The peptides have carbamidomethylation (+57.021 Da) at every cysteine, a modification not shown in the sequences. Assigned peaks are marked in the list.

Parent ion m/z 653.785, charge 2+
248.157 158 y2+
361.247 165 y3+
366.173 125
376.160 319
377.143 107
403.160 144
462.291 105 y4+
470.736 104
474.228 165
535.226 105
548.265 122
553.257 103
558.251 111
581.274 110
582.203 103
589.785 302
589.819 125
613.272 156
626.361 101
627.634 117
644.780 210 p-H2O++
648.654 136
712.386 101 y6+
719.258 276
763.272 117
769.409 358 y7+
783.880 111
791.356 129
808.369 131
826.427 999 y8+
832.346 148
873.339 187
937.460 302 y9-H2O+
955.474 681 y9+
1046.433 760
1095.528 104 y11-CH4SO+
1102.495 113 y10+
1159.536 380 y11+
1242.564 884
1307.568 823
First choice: M[Oxidation]GM[Oxidation]EGGSYTLTK
Probability: 99%
Chemical formula: C53H87N13O21S2
Calculated mass: 1305.5581 Da
Cleavages seen: 9 of 11
Neutral mass: 1305.555 Da
Residues the ladder does not order: S7-Y8, T11-K12

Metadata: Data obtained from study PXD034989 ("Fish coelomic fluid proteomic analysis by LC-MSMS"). Digestion was done with trypsin. Acquisition instrument: timsTOF Pro.